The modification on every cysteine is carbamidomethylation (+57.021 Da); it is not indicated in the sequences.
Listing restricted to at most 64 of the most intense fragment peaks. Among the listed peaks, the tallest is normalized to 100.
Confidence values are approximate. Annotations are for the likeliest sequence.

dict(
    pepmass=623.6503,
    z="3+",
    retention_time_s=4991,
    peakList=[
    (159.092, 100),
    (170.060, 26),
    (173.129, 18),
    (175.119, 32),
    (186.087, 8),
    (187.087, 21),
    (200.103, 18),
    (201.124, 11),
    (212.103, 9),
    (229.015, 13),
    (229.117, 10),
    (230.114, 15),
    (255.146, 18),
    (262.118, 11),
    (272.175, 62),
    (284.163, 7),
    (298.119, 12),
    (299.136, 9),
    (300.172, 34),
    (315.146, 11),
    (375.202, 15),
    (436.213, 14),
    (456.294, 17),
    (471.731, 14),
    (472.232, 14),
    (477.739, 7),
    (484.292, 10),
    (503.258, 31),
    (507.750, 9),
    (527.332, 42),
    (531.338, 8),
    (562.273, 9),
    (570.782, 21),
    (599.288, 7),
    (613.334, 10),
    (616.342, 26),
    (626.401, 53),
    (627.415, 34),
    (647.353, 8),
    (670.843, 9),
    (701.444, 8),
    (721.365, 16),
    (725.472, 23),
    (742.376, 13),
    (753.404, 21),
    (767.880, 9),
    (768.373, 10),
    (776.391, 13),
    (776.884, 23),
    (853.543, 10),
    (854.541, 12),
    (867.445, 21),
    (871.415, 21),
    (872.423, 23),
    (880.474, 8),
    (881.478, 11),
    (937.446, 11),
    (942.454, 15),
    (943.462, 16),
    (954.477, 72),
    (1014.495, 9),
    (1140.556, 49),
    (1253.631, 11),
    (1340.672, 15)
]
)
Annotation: imm W at 159.092, int. SL-CO at 173.129, y1 at 175.119, int. QA at 200.103, int. SL at 201.124, int. QT-H2O at 212.103, int. QT at 230.114, a2 at 272.175, b2 at 300.172, int. WQ at 315.146, y3 at 375.202, y8²⁺ at 477.739, y4 at 503.258, y9-NH3²⁺ at 562.273, y9²⁺ at 570.782, b5-NH3 at 599.288, y5 at 616.342, y11²⁺ at 670.843, y12²⁺ at 721.365, y6 at 753.404, y13-H2O²⁺ at 776.391, y13-NH3²⁺ at 776.884, y7 at 867.445, y8-NH3 at 937.446, y8 at 954.477, y9 at 1140.556, y11 at 1340.672
Interpretation: IWQTSLWSNHIQAER (98%)
Mods: none; Elemental formula: C84H125N25O24; Bonds covered: 11 of 14; Protein's organism: Bombyx mori; Order taken from the database: I1-W2, S5-L6, A13-E14

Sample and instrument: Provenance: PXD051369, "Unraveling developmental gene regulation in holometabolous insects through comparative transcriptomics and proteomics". In terms of species, the sample is from Bombyx mori. Recorded for this sample: material: whole animal; time: egg, freshly laid (white); stage: egg. Proteins were cut into peptides with trypsin. Acquisition details: instrument Orbitrap Exploris 480, fragmentation HCD.